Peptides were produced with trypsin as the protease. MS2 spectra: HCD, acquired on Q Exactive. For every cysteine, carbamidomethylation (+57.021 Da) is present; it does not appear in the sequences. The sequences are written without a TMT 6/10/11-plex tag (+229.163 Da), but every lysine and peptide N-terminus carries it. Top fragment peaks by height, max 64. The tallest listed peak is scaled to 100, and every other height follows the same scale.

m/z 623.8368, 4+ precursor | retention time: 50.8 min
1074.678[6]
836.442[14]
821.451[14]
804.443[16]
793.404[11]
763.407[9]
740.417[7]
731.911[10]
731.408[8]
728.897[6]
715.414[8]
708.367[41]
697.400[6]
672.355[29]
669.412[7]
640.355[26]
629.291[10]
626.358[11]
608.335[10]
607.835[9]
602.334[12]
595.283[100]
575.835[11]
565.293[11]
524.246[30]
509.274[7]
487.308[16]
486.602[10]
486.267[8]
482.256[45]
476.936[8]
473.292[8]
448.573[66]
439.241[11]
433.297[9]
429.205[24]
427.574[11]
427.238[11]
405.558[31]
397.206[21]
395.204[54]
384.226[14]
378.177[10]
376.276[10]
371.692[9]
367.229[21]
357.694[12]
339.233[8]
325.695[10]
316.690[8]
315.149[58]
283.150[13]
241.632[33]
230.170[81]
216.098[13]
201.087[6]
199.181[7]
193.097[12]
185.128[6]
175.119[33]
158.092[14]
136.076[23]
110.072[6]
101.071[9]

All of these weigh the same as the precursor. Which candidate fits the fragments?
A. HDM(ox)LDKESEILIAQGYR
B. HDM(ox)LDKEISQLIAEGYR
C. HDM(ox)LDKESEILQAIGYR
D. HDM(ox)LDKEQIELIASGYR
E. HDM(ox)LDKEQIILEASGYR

HDM(ox)LDKEISQLIAEGYR, listed as B. The b and y ion matches total 13 for A, 20 for B, 13 for C, 13 for D and 13 for E.

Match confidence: confident
Peak identities: y1 175.119, y3 395.204, y4 524.246, y5 595.283, y6 708.367, y7 821.451, b1 367.229, b2 482.256, b2 2+ 241.632, b3 629.291, b3 2+ 315.149, b4 2+ 371.692, b5 2+ 429.205, b6 2+ 607.835, b6 3+ 405.558, b7 2+ 672.355, b7 3+ 448.573, b8 2+ 728.897, b8 3+ 486.267, b10 2+ 836.442, y1-NH3 158.092, y3-NH3 378.177, b3-CH4SO 565.293, b5-CH4SO 793.404, b9-H2O 2+ 763.407, a1 339.233, internal IA 185.128, internal AE 201.087, internal SQ 216.098, internal DK 473.292, internal KE 487.308, internal DKE 602.334, internal LDKE 715.414, immonium Q 101.071, immonium H 110.072, immonium Y 136.076, cleaved tag 230.170, b8 3+ isotope 486.602, b6 2+ isotope 608.335